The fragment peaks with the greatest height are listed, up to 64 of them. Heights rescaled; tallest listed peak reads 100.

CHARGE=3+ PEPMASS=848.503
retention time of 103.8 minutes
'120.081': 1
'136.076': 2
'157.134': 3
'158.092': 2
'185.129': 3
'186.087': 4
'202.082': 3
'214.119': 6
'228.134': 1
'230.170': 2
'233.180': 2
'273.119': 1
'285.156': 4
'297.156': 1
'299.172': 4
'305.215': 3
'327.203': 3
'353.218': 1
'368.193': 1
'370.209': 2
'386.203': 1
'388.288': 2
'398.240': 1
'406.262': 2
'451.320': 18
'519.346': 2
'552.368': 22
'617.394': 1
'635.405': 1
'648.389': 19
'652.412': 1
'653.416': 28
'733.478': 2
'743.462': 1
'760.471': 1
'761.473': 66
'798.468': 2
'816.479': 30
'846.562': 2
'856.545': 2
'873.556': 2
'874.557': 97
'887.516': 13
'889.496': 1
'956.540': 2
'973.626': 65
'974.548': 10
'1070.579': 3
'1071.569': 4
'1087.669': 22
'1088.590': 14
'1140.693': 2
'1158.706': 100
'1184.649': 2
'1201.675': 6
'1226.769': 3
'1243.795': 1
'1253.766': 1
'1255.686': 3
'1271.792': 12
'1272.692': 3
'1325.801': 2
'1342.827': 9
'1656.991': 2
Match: (+304.21)-TLELLVNAIAINSAYTTK(+304.21) - almost certain, 99%
Mods: a TMTpro tag on the N-terminus and a TMTpro tag on K18
Calculated mass: 2542.4867 Da
Share of listed intensity explained: 96%
Cleavages seen: 17 of 17
Species: Rattus norvegicus
Measured neutral mass: 2542.487 Da
What each peak is: y1 (451.320), y2 (552.368), y3 (653.416), y4 (816.479), y5 (887.516), y6 (974.548), y7 (1088.590), y8 (1201.675), b1 (406.262), b2 (519.346), b3 (648.389), b4 (761.473), b5 (874.557), b6 (973.626), b7 (1087.669), b8 (1158.706), b9 (1271.792), b10 (1342.827), b13 (1656.991), y3-H2O (635.405), y4-H2O (798.468), y6-H2O (956.540), y7-H2O (1070.579), y7-NH3 (1071.569), y8-NH3 (1184.649), y9-NH3 (1255.686), b4-H2O (743.462), b5-H2O (856.545), b8-H2O (1140.693), b10-NH3 (1325.801), a4 (733.478), a5 (846.562), a9 (1243.795), int AI-CO (157.134), int NA-CO (158.092), int AI (185.129), int NA (186.087), int NS (202.082), int VN (214.119), int IN (228.134), int NSA (273.119), int VNA (285.156), int NAI (299.172), int LVN (327.203), int NAIA (370.209), int AINS (386.203), int LVNA (398.240), immonium Y (136.076), cleaved tag (305.215)

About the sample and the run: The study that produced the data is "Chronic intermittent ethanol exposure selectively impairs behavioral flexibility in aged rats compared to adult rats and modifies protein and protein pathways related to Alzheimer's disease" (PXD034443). The sample is from Rattus norvegicus. Sample conditions: material: hippocampus; time: aged (70 weeks old at start); tmt mix: ethanol gavage and water gavage rats; fraction: 4. The protein sample was treated with trypsin for digestion. Run on Q Exactive HF.